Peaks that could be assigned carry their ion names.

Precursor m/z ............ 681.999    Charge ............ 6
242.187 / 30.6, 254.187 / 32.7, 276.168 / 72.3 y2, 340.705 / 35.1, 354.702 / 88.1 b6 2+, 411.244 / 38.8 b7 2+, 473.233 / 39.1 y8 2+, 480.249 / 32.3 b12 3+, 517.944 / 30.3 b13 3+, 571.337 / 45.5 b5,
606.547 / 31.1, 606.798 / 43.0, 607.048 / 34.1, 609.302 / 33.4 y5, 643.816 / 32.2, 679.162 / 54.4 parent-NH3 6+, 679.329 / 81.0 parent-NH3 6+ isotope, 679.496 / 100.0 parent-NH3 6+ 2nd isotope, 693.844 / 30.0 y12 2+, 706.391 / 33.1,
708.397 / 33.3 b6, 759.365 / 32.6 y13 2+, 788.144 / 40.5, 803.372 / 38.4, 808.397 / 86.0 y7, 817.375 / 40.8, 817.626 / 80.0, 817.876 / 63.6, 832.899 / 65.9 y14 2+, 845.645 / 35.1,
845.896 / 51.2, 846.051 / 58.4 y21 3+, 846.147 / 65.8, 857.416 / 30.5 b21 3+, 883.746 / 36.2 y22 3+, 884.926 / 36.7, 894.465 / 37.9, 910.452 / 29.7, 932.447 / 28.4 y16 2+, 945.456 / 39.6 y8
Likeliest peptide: ARPFVHIMQDKDIEENYHAQFMEQALHQAGFETR, 0.90
Calculated mass: 4085.9265 Da
Matched intensity: 57%
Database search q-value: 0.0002
Organism: Escherichia coli
Measured neutral mass: 4085.950 Da

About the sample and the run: The sample originates from Escherichia coli. Recorded for this sample: fraction: peptide SEC fraction 6. Proteins were cut into peptides with trypsin. MS2 spectra: HCD, acquired on Orbitrap Fusion Lumos.